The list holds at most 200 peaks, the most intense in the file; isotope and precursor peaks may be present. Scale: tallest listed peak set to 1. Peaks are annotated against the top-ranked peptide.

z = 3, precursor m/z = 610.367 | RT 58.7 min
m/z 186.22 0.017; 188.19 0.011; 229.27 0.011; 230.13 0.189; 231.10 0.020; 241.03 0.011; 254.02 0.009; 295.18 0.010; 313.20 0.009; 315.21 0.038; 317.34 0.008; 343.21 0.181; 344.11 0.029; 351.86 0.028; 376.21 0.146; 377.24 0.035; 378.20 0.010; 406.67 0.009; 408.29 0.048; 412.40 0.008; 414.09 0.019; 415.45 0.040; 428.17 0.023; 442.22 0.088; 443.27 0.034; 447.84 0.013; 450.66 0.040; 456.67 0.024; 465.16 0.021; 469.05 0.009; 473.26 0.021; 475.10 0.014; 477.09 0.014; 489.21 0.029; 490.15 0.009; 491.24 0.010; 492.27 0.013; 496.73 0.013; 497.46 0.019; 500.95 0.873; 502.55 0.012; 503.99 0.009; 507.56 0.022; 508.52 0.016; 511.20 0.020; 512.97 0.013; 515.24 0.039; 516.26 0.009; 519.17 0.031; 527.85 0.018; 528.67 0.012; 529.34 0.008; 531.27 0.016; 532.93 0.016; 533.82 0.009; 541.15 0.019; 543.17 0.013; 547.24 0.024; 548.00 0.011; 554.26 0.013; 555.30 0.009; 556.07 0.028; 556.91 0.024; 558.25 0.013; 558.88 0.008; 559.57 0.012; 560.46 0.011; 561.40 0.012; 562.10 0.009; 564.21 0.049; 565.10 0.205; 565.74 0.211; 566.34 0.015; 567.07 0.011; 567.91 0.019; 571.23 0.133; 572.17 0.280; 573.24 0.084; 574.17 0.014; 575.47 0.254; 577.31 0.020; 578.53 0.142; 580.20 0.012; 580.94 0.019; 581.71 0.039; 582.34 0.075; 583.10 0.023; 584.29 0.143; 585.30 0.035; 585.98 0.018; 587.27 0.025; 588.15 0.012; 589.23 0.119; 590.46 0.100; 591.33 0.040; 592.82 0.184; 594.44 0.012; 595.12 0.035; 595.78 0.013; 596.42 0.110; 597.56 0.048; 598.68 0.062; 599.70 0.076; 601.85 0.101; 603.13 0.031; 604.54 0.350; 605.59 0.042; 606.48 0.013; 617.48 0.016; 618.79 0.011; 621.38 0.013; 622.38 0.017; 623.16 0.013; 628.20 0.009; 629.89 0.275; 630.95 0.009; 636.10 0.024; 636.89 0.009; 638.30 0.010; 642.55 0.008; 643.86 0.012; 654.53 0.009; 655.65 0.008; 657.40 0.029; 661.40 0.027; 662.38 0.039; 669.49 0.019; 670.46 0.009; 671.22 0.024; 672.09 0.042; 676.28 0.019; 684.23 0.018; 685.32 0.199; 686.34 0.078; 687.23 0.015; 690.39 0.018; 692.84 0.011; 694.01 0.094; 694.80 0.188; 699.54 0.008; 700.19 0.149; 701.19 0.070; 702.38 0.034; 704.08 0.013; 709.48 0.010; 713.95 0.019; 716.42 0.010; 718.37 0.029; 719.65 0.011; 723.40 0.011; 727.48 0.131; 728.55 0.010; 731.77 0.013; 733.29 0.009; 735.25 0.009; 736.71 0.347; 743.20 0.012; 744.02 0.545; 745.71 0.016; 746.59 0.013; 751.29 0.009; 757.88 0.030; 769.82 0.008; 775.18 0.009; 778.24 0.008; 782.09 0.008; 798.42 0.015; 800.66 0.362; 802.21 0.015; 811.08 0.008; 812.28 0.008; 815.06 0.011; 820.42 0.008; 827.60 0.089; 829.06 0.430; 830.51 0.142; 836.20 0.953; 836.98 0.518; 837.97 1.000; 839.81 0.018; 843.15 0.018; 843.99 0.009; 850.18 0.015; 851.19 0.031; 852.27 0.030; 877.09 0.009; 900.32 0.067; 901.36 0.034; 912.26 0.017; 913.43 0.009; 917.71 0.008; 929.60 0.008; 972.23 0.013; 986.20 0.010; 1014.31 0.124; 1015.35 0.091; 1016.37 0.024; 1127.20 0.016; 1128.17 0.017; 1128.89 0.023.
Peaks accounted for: 376.21 y_1, 589.23 y_3, 465.16 y_6^2+, 500.95 y_7^2+, 565.74 y_8^2+, 629.89 y_9^2+, 694.80 y_10^2+, 744.02 y_11^2+, 343.21 b_1, 442.22 b_2, 571.23 b_3, 700.19 b_4, 829.06 b_5, 900.32 b_6, 450.66 b_6^2+, 1014.31 b_7, 564.21 b_8^2+, 727.48 b_11^2+, 515.24 y_2-17, 572.17 y_3-17, 315.21 a_1, 685.32 y_4-17 or y_10-18^2+, 604.54 p-18^3+, 377.24 y_1 iso1, 443.27 b_2 iso1, 516.26 y_2-17 iso1, 573.24 y_3-17 iso1, 701.19 b_4 iso1, 901.36 b_6 iso1, 1015.35 b_7 iso1
Shortlist: {"[TMT6plex]-LVEEEANILGRK[TMT6plex]": "confident"}
PTMs: a TMT 6/10/11-plex tag on the N-terminus and a TMT 6/10/11-plex tag on K12; Chemical formula: C75[13C]8H143N19[15N]2O24; Intensity explained: 39%; Backbone bonds with an ion: 10 of 11; Protein match: Microtubule cross-linking factor 3 (Mtcl3, Q6NZL0); Organism: Mus musculus; Neutral mass: 1828.079 Da

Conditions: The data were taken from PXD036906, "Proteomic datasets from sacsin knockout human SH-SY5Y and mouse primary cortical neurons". The sample comes from Mus musculus. Proteins were proteolysed with trypsin. Fragmented using CID. Fragment masses are of low resolution, good to about 0.5 m/z.